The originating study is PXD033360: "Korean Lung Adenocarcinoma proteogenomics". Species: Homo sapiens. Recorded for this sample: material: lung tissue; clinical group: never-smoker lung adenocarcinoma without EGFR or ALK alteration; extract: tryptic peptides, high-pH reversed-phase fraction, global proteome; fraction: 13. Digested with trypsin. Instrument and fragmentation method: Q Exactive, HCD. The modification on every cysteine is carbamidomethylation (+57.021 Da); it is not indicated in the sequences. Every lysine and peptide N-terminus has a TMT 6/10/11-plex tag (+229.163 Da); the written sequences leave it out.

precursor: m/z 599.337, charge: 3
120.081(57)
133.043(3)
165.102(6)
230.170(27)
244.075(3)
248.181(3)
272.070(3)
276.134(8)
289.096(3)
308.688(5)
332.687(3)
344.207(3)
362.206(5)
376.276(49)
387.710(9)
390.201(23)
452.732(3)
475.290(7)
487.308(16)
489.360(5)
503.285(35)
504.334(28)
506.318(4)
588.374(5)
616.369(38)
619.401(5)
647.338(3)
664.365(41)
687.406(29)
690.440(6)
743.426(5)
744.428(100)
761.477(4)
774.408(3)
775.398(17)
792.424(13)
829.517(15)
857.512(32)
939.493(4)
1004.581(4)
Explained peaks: {"376.276": "y1 +K", "504.334": "y2 +Q", "664.365": "y3 +C", "332.687": "y3++", "792.424": "y4 +Q", "939.493": "y5 +F", "390.201": "b1 +C", "503.285": "b2 +L", "616.369": "b3 +L", "687.406": "b4 +A", "744.428": "b5 +G", "857.512": "b6 +L", "1004.581": "b7 +F", "487.308": "y2-NH3", "647.338": "y3-NH3", "774.408": "y4-H2O", "775.398": "y4-NH3", "362.206": "a1", "475.290": "a2", "588.374": "a3", "829.517": "a6", "276.134": "internal-FQ", "289.096": "internal-QC", "120.081": "Imm-F", "133.043": "Imm-C(cam)", "230.170": "intact tag"}
Proposed sequence: CLLAGLFQCQK
P(correct): 99%
Modifications: only the fixed ones | Calculated mass: 1794.9890 Da | Intensity explained: 90% | Protein match: Lysophosphatidic acid phosphatase type 6 (ACP6, Q9NPH0) | Protein positions: 175-185 | Observed mass: 1794.989 Da